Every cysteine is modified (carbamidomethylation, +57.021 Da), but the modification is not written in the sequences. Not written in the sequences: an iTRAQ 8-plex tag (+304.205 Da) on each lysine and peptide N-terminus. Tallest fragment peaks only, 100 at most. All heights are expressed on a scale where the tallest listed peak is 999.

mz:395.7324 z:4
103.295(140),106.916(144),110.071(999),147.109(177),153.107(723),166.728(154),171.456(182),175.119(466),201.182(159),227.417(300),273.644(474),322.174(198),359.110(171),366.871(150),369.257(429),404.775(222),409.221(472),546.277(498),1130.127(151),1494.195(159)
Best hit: KAEPHSFR - 0.99
PTMs: only the fixed ones; Molecular formula: C57[13C]14H114N20[15N]2O18; Precursor mass error: -5.5 ppm; Measured neutral mass: 1578.900 Da; Order taken from the database: S6-F7
Annotated peaks: 110.071 = imm H; 546.277 = y4; 273.644 = y4^2; 409.221 = y3; 175.119 = y1; 369.257 = b1^2; 404.775 = b2^2; 322.174 = y5^2

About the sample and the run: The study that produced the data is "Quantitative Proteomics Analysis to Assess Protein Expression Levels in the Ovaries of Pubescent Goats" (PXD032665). Derived from Capra hircus. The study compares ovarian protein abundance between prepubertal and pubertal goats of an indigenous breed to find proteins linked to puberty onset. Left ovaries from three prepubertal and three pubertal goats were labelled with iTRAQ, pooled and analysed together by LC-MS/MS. Recorded for this sample: strain: Anhui white goat; material: ovary; itraq mix: prepubertal and pubertal ovaries. Digest: trypsin. The instrument used was Q Exactive HF.